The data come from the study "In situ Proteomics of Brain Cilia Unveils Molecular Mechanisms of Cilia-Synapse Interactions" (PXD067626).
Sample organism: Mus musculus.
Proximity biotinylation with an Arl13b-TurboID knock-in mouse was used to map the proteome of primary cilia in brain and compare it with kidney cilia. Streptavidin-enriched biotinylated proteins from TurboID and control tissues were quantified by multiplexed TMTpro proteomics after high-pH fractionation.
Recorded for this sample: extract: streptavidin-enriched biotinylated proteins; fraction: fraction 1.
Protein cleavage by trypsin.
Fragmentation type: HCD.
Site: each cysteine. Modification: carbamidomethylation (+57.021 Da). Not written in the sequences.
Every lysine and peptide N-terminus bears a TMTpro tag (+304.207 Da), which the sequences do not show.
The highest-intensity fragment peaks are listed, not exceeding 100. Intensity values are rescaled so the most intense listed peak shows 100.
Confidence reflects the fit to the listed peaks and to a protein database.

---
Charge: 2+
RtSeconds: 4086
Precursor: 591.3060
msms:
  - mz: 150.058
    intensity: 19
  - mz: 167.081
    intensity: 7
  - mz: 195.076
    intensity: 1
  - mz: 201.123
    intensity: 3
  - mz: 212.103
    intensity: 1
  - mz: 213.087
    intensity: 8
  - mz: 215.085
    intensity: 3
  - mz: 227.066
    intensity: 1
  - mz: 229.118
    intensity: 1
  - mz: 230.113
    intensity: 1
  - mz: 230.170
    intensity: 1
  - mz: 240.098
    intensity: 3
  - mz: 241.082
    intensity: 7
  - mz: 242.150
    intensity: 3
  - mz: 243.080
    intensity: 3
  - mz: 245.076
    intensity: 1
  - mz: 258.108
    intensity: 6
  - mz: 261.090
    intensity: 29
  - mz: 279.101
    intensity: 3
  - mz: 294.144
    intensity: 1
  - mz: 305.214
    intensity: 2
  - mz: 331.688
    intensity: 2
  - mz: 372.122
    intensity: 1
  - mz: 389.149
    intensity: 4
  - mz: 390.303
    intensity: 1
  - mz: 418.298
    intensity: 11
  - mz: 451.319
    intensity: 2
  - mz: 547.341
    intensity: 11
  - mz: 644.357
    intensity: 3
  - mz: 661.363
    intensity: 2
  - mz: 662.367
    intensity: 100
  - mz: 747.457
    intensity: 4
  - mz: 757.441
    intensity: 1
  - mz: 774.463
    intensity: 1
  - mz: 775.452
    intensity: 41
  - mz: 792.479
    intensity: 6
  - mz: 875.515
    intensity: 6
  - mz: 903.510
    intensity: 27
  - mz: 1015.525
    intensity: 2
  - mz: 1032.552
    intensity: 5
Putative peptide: LEDLQEM
Probability correct: 0.99
Modifications: only the fixed ones | Molecular formula: C44[13C]7H85N9[15N]2O18S | Mass error: +0.4 ppm | Cleavages seen: 6 of 6 | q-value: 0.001 | Source protein: Kalirin (Kalrn, A2CG49) | Neutral mass: 1180.597 Da
Fragment matches: y1 (150.06), int(DL-CO) (201.12), int(ED-H2O) (227.07), int(DL) (229.12), int(QE-CO) (230.11), int(QE-H2O) (240.10), int(LQ) (242.15), int(ED) (245.08), int(QE) (258.11), y2-H2O (261.09), y2 (279.10), tag ion (305.21), y3-H2O (389.15), a1 (390.30), b1 (418.30), b2 (547.34), b3-H2O (644.36), b3 (662.37), a4 (747.46), b4-H2O (757.44), b4 (775.45), a5 (875.52), b5 (903.51), b6-NH3 (1015.53), b6 (1032.55)